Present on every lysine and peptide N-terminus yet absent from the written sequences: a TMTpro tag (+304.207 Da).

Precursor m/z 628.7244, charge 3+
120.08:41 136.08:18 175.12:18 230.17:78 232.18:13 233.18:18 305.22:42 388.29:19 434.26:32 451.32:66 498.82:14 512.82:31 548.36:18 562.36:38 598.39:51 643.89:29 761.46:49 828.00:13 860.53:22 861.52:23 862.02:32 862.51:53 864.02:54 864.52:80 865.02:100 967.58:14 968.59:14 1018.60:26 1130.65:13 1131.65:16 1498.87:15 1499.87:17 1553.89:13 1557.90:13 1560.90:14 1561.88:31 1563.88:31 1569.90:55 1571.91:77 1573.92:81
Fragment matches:
y1 +K 451.32
y2 +F 598.39
y3 +Y 761.46
y4 +V 860.53
y6 +GT 1018.60
b1 +E 434.26
b4(2+) +KGT 512.82
b5(2+) +V 562.36
b6(2+) +Y 643.89
immonium F 120.08
immonium Y 136.08
cleaved tag 305.22
Top candidate: EKGTVYFK - 99%
Calculated mass: 1883.1338 Da
Share of listed intensity explained: 32%
Backbone bonds with an ion: 6 of 7
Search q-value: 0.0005
Residues the ladder does not order: G3-T4

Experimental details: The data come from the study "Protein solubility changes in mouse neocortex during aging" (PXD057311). The biological material was derived from Mus musculus. Experimental condition: run type: fraction series; material: neocortex; fraction: basic pH fraction 20. Proteolytic enzyme: trypsin. The mass spectrometer used was Orbitrap Exploris 480, with HCD as the fragmentation method.